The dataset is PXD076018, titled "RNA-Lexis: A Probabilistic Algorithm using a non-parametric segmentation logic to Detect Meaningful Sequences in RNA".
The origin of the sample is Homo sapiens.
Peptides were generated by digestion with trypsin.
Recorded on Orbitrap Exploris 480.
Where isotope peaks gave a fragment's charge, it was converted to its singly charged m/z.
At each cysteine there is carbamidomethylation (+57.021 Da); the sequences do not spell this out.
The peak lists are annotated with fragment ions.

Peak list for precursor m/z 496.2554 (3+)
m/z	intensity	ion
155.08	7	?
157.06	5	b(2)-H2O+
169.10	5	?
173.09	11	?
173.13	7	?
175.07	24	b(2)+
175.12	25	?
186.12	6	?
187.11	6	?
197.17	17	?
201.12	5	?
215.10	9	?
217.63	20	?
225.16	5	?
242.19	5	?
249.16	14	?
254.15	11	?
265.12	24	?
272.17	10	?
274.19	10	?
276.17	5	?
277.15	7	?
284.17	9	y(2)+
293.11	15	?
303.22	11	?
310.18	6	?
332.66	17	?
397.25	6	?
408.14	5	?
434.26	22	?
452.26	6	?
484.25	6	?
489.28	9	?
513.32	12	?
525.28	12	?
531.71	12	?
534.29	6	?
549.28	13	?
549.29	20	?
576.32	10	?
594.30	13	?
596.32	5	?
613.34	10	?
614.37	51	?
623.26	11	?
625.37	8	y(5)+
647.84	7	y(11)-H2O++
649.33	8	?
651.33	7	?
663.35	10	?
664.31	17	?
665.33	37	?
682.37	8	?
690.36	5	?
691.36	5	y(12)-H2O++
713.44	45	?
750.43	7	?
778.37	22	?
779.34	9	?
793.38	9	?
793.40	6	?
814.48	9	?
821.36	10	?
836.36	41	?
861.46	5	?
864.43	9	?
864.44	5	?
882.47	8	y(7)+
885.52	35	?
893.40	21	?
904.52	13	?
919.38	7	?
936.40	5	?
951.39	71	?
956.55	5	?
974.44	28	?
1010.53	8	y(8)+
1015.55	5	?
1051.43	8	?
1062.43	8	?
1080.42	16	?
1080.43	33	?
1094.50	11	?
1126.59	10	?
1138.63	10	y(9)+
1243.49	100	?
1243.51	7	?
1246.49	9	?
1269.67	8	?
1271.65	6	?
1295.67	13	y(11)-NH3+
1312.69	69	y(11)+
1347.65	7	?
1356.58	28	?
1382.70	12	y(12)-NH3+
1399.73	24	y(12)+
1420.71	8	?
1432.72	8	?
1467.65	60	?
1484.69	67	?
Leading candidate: SSSSKQEQDLLHK
Confidence: probable, 90%
PTMs: none
Mass error: +1.4 ppm
Share of listed intensity explained: 13%
Protein: Myb-binding protein 1A (MYBBP1A, Q9BQG0)
Protein's organism: Homo sapiens
Neutral mass: 1485.744 Da